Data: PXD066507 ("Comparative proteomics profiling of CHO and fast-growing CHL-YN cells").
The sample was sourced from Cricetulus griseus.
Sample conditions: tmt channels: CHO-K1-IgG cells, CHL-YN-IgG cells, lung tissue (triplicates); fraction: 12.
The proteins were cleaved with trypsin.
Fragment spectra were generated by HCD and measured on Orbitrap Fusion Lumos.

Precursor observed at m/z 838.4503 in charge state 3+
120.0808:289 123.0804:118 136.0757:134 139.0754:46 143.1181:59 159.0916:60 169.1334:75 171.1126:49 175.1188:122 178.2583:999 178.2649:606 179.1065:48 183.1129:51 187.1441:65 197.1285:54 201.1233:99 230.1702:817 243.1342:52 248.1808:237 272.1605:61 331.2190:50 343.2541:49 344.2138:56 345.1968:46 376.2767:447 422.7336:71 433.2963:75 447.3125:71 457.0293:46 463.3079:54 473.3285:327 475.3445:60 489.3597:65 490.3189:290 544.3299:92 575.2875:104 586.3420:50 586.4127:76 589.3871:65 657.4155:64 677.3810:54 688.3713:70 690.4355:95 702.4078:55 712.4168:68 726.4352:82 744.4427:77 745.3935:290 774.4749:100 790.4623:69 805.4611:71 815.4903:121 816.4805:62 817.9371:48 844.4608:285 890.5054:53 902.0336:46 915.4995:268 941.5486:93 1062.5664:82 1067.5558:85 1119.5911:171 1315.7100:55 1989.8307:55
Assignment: (tmt)-TDEIGVAFGITIDFDTVNK(tmt)
Estimated confidence: high, 90%
Modified residues: a TMT 6/10/11-plex tag on the N-terminus and a TMT 6/10/11-plex tag on K19 | Formula: C108[13C]8H183N23[15N]2O36 | Calculated monoisotopic mass: 2512.3467 Da | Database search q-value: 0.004 | Measured neutral mass: 2512.329 Da
Explained peaks:
ion	m/z
whole tag	230.1702
y1	376.2767
b5	745.3935
y2	490.3189
Imm-F	120.0808
b6	844.4608
b7	915.4995
b9	1119.5911
b3	575.2875
y4	690.4355
y7	1067.5558
b8	1062.5664
y5	805.4611
b4	688.3713
y3	589.3871
internal GIT	272.1605
b11-18	1315.7100
b1	331.2190